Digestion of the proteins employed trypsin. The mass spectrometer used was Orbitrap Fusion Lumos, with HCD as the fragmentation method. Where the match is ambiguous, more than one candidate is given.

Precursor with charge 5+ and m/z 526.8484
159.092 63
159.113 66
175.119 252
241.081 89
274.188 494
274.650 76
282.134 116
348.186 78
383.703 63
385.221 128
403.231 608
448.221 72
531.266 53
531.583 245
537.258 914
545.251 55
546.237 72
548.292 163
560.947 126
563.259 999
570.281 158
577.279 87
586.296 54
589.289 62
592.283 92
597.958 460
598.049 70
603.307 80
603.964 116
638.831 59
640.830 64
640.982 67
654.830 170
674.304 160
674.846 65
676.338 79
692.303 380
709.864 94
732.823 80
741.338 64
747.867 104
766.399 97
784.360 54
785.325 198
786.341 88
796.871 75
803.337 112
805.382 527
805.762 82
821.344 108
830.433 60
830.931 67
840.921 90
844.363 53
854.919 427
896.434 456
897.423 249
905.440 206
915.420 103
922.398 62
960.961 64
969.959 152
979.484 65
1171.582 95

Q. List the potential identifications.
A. KQGPHFAEYLHWDVTEEC[Carbamidomethyl]EVR (very strong)

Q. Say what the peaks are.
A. 159.092 (imm. W), 175.119 (y1), 274.188 (y2), 274.650 (b5^2), 282.134 (y4^2), 348.186 (b6^2), 383.703 (b7^2), 385.221 (y3-H2O), 403.231 (y3), 448.221 (b8^2), 531.266 (b5-NH3), 537.258 (b13^3), 545.251 (y4-H2O), 546.237 (y4-NH3), 548.292 (b5), 563.259 (y4), 570.281 (b14^3), 586.296 (b10^2), 603.964 (b15^3), 654.830 (b11^2), 674.304 (y5-H2O), 692.303 (y5), 747.867 (b12^2), 766.399 (b7), 786.341 (b19^3), 796.871 (b13-NH3^2), 803.337 (y6-H2O), 805.382 (b13^2), 821.344 (y6), 854.919 (b14^2), 896.434 (b15-H2O^2), 905.440 (b15^2), 922.398 (y7), 960.961 (b16-H2O^2), 969.959 (b16^2), 1171.582 (b10)

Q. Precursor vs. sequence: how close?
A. The theoretical value, m/z 526.8477, yields a relative error of +1.4 ppm.

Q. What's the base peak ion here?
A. m/z 563.259, ion y4, the last 4 residues (CEVR), charge 1+.

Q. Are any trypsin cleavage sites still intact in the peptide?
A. It contains 1, located after K1.

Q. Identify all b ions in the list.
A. b5, b6, b7, b8, b10, b11, b12, b13, b14, b15, b16 and b19.